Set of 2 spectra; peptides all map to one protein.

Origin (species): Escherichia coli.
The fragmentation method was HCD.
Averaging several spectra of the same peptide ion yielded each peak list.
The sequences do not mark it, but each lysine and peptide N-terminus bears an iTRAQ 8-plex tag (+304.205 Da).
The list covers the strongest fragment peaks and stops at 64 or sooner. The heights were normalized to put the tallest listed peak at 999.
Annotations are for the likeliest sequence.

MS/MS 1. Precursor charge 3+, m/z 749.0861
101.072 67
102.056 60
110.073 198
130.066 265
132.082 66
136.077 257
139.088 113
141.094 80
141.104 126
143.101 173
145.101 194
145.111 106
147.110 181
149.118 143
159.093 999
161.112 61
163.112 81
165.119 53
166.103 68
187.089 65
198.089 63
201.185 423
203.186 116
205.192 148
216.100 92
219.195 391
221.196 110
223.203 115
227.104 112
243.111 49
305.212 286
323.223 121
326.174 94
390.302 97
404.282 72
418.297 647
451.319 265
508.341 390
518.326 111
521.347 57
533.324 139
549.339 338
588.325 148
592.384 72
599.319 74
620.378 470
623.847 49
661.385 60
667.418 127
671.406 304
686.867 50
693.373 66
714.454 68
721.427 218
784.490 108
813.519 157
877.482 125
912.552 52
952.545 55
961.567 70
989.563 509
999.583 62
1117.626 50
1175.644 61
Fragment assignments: 101.072 imm(Q), 136.077 imm(Y), 159.093 imm(W), 198.089 int TGG-H2O, 216.100 int TGG, 305.212 intact tag, 390.302 a1+, 418.297 b1+, 451.319 y1+, 508.341 y2+, 533.324 b2+, 661.385 b3+, 671.406 y3+, 784.490 y4+, 912.552 y6+, 961.567 a7+, 989.563 b7+, 999.583 y7+, 1175.644 b8+
Matches:
1. LDQTGGLWASGALYGK (0.99)

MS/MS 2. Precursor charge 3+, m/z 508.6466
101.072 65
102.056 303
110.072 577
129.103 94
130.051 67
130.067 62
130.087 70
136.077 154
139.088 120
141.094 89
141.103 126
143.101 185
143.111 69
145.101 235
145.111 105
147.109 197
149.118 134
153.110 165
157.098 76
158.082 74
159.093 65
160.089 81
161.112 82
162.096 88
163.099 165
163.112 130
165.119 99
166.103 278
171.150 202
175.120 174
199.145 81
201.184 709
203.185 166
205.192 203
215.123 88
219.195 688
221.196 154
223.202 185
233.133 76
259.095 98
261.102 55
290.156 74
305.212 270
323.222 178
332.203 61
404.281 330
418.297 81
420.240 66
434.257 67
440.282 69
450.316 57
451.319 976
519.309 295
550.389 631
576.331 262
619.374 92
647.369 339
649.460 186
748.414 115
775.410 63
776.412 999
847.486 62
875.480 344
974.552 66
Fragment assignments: 102.056 imm(E), 305.212 intact tag, 404.281 b1+, 451.319 y1+, 519.309 b2+, 550.389 y2+, 576.331 b3+, 619.374 a4+, 647.369 b4+, 649.460 y3+, 748.414 a5+, 776.412 b5+, 847.486 a6+, 875.480 b6+, 974.552 b7+
Matches:
1. VDGAEVVVK (0.99)

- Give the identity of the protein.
  NAD(P)H dehydrogenase (quinone) (wrbA, P0A8G6).

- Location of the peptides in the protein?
  VDGAEVVVK (29-37), LDQTGGLWASGALYGK (91-106).

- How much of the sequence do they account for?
  Sequence coverage: 25/198 residues, 13%.